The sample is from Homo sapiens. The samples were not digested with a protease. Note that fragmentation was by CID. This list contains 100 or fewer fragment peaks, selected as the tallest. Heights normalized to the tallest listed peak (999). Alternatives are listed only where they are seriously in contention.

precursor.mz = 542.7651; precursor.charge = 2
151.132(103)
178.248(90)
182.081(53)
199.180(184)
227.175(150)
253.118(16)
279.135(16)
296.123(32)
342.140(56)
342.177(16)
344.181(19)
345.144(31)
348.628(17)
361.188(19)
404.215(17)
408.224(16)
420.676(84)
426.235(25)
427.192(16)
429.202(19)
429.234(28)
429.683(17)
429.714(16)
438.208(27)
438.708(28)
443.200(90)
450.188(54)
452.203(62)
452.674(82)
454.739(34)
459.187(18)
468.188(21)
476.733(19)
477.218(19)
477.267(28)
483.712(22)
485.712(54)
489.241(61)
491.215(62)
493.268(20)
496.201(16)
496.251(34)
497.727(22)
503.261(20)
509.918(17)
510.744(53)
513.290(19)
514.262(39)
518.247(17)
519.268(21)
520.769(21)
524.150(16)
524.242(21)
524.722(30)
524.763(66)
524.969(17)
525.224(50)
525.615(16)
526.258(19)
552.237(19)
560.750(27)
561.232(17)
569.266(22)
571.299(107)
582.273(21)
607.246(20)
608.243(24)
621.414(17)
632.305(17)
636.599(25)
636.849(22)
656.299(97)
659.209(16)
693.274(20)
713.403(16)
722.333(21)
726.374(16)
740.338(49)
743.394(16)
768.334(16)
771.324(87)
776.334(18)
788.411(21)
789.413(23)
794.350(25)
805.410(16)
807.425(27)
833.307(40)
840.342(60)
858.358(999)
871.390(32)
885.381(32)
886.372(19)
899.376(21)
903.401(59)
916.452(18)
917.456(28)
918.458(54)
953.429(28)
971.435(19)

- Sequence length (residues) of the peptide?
  The peptide has 10 residues.

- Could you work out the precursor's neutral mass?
  1083.516 Da, from (m/z − 1.00728) × 2.

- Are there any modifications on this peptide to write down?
  No, there is none to report.

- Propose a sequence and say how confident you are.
  LLSDSNLHDA
Conf.: confident, 99%

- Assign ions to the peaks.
  342.140 -> y3 | 569.266 -> y5 | 656.299 -> y6 | 771.324 -> y7 | 858.358 -> y8 | 429.683 -> y8 2+ | 971.435 -> y9 | 227.175 -> b2 | 429.234 -> b4 | 743.394 -> b7 | 552.237 -> y5-NH3 | 840.342 -> y8-H2O | 420.676 -> y8-H2O 2+ | 953.429 -> y9-H2O | 477.218 -> y9-H2O 2+ | 489.241 -> b9-H2O 2+ | 199.180 -> a2

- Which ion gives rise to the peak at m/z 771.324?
  The peak at m/z 771.324 is assigned to y7, which represents the last 7 residues (DSNLHDA), charge 1+.

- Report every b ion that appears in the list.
  b2, b4 and b7.